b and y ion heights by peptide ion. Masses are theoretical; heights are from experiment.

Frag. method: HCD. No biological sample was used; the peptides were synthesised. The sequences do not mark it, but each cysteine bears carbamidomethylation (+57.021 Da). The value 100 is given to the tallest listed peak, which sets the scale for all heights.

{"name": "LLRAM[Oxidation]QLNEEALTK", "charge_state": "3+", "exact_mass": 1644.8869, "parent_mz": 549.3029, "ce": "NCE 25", "Mz": [147.113,227.175,248.160,301.178,361.245,365.207,383.277,402.709,421.749,432.282,454.314,459.251,478.771,523.280,543.292,561.324,601.349,607.814,643.332,690.367,710.367,729.408,750.398,766.909,804.410,842.492,917.494,956.535,1045.552], "I": [5,6,9,4,4,51,3,6,23,10,2,4,12,1,13,18,14,3,4,33,23,49,3,15,100,8,9,2,2], "annotation": ["y1","b2","y2","b5^2","y3","b6^2","b3","y7^2","b7^2","y4","b4","y8^2","b8^2","y9^2","b9^2","y5","b5","b10^2","b11^2","y6","y12^2","b6","b13^2","y13^2","y7","b7","y8","b8","y9"]}

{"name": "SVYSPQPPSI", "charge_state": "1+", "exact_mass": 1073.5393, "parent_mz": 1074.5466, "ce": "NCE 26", "Mz": [316.187,413.239,437.203,638.351,662.314,725.383,759.367,888.446,943.452], "I": [2,100,4,27,6,9,3,3,2], "annotation": ["y3","y4","b4","y6","b6","y7","b7","y8","b9"]}

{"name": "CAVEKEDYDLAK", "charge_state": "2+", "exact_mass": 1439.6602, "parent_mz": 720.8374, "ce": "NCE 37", "Mz": [147.113,218.150,232.075,331.143,331.234,446.261,460.186,491.248,555.724,605.304,609.324,640.822,717.324,724.351,832.351,853.394,981.489,995.414,1209.600,1223.525], "I": [39,40,100,54,21,11,8,3,5,2,16,3,6,12,7,16,15,3,9,2], "annotation": ["y1","y2","b2","b3","y3","y4","b4","y8^2","b9^2","y10^2","y5","y11^2","b6","y6","b7","y7","y8","b8","y10","b10"]}

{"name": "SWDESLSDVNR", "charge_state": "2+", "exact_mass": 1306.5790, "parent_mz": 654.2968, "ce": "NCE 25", "Mz": [175.119,274.119,289.162,388.230,389.146,503.257,518.188,590.289,605.220,610.781,703.373,718.304,790.405,805.336,919.448,1034.475], "I": [3,60,8,7,26,13,12,54,6,5,29,4,48,2,29,100], "annotation": ["y1","b2","y2","y3","b3","y4","b4","y5","b5","y10^2","y6","b6","y7","b7","y8","y9"]}

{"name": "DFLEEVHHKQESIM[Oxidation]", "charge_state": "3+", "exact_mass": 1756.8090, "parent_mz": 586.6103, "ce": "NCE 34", "Mz": [166.053,263.103,279.137,366.169,376.187,444.716,495.212,513.245,562.779,623.271,627.301,691.822,740.347,748.364,751.365,796.889,888.424,1025.483], "I": [90,71,16,10,6,6,10,19,13,3,16,55,10,100,13,6,23,13], "annotation": ["y1","b2","y2","y3","b3","y7^2","y4","y8^2","y9^2","y5","y10^2","y11^2","b12^2","y12^2","y6","b13^2","y7","y8"]}

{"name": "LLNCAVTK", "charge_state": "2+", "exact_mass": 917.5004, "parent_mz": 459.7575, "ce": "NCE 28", "Mz": [147.113,227.175,248.160,341.218,346.673,347.229,403.215,418.266,578.297,692.340,805.424], "I": [3,17,6,2,1,4,5,5,11,100,29], "annotation": ["y1","b2","y2","b3","y6^2","y3","y7^2","y4","y5","y6","y7"]}

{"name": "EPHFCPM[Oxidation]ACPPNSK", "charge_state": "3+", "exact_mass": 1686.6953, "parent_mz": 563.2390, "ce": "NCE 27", "Mz": [147.113,234.145,271.650,336.134,348.188,351.666,384.660,445.241,458.178,493.697,509.228,542.293,573.712,671.261,702.324,731.307,773.361,915.349,920.396,986.386], "I": [2,2,10,2,2,6,9,10,13,12,14,100,3,12,21,1,23,3,2,8], "annotation": ["y1","y2","y5^2","b5^2","y3","y6^2","b6^2","y4","b7^2","b8^2","y9^2","y5","b9^2","b5","y6","y12^2","y7","b7","y8","b8"]}

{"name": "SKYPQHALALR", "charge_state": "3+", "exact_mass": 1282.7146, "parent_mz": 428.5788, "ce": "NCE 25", "Mz": [175.119,216.134,340.714,359.240,371.188,379.198,404.743,406.706,453.269,463.248,472.324,534.801,543.361,598.849,604.309,680.420,741.368,808.479,905.532], "I": [3,20,11,7,8,11,4,7,63,1,17,100,22,2,3,17,1,5,1], "annotation": ["y1","b2","y6^2","y3","b6^2","b3","y7^2","b7^2","y8^2","b8^2","y4","y9^2","y5","y10^2","b5","y6","b6","y7","y8"]}